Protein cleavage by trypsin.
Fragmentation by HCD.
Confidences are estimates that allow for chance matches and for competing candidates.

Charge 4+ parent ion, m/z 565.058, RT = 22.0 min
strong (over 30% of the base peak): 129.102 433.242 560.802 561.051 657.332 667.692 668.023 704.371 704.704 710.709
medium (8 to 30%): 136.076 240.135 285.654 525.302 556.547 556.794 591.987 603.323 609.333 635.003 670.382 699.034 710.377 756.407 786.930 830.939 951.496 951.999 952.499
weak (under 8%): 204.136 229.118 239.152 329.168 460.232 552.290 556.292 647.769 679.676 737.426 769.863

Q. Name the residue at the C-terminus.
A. Lysine, i.e. K.

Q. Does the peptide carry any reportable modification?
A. No, none to report.

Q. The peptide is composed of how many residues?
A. It has 21 residues.

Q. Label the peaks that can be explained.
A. y1-H2O 129.10 | imm(Y) 136.08 | y2 204.14 | b2-H2O 239.15 | b2-NH3 240.14 | y6++ 285.65 | y7++ 329.17 | y5 433.24 | y9++ 460.23 | y6-H2O 552.29 | precursor-NH3++++ 560.80 | precursor-NH3++++ iso1 561.05 | y7 657.33 | y19+++ 667.69 | y19+++ iso1 668.02 | b20+++ 704.37 | b20+++ iso1 704.70 | y20+++ 710.38 | y20+++ iso1 710.71 | y8 756.41 | y18++ 951.50

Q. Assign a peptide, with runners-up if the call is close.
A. KQVEIAQREGAKYVSHGATGK - very high, 99%